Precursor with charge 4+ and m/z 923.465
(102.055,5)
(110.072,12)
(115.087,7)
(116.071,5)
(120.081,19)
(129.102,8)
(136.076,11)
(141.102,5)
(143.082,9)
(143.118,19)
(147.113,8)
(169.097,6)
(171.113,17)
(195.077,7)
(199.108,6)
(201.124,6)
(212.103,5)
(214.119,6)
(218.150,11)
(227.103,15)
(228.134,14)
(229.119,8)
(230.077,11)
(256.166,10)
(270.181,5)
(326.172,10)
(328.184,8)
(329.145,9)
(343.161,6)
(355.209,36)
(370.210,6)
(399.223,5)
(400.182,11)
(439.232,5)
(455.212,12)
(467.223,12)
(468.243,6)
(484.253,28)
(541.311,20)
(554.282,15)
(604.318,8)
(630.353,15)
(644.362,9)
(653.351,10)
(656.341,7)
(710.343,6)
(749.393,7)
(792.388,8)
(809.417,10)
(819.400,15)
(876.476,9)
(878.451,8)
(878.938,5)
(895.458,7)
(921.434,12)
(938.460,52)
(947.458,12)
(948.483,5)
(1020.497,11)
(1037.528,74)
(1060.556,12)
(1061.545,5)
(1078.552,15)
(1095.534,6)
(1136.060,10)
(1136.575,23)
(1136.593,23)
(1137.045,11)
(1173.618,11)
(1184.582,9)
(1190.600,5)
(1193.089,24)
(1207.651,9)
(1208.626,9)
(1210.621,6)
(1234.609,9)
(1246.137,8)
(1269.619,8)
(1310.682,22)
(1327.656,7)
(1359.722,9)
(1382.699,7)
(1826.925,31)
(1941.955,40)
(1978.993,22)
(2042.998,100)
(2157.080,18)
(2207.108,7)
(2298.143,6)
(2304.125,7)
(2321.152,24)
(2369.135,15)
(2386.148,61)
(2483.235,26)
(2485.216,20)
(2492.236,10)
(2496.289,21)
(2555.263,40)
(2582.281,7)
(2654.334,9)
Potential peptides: none found

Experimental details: Organism(s): Bacillus subtilis subsp. subtilis str. 168. Sample conditions: strain: 168. The digestion used trypsin. Mass spectrometer used: Q Exactive.